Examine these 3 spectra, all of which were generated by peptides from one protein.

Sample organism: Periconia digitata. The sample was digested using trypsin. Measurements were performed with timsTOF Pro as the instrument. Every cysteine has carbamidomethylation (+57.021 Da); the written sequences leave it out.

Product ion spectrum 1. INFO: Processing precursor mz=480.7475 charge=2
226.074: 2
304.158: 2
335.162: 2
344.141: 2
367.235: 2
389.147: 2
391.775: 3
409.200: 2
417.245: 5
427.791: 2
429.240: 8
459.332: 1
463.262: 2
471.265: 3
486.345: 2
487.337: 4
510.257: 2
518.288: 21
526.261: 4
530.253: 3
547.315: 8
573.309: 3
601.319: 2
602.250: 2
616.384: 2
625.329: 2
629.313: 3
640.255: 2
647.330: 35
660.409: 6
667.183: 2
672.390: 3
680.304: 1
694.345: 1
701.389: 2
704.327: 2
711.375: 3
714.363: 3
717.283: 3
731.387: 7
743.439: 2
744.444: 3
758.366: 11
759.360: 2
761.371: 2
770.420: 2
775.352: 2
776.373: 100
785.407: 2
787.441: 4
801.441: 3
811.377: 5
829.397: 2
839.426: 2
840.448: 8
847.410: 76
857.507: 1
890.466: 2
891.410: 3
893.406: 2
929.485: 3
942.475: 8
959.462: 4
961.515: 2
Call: LAEETIER
ID confidence: 99%
Peak labels: y2 at 304.158; y3 at 417.245; y4 at 518.288; y5 at 647.330; y6 at 776.373; y7 at 847.410; y5-H2O at 629.313; y6-H2O at 758.366; y7-H2O at 829.397

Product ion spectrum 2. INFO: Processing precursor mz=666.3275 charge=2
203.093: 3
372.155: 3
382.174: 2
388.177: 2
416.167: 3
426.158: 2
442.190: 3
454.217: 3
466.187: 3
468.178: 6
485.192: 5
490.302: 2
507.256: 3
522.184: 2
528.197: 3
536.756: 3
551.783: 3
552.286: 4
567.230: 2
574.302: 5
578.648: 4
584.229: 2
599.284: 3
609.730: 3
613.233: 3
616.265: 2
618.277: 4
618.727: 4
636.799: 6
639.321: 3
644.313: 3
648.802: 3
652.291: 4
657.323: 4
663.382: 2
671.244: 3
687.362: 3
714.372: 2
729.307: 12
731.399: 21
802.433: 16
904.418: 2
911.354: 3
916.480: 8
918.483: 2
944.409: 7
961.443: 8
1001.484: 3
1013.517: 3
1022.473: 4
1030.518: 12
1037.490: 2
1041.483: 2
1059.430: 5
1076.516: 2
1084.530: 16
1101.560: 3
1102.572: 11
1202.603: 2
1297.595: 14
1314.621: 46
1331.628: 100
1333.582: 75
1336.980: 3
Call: TEANNAQNTLQK
ID confidence: 99%
Peak labels: y6 at 731.399; y7 at 802.433; y8 at 916.480; y9 at 1030.518; y10 at 1101.560; b4 at 416.167; b7 at 729.307; b9 at 944.409; y6-NH3 at 714.372; y9-NH3^2 at 507.256; y10-NH3 at 1084.530; b6-NH3 at 584.229; a4 at 388.177; parent-H2O^2 at 657.323

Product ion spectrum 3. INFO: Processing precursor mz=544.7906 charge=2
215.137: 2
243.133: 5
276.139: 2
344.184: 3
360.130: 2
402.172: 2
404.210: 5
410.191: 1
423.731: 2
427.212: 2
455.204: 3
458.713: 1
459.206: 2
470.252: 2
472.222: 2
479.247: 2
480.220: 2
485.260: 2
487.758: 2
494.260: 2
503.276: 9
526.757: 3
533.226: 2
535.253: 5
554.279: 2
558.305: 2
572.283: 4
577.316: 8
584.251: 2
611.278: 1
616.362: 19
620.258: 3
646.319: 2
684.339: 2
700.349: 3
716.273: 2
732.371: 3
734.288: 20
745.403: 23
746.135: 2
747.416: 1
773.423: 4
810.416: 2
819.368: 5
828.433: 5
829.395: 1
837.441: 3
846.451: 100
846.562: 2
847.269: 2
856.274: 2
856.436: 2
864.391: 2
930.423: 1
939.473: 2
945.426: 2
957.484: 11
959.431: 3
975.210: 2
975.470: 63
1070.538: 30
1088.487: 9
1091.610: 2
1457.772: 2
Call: IETEIVQEK
ID confidence: 99%
Peak labels: y3 at 404.210; y4 at 503.276; y5 at 616.362; y6 at 745.403; y7 at 846.451; y7^2 at 423.731; b2 at 243.133; b3 at 344.184; y4-H2O at 485.260; y7-H2O at 828.433; y8-H2O at 957.484; y8-H2O^2 at 479.247; b4-H2O at 455.204; a2 at 215.137

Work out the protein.
NUDE domain-containing protein (PDIGIT_LOCUS14238, A0A9W4US31).

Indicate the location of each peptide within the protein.
TEANNAQNTLQK (85-96), IETEIVQEK (180-188), LAEETIER (191-198).

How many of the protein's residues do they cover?
A total of 29 of 571 residues (5%).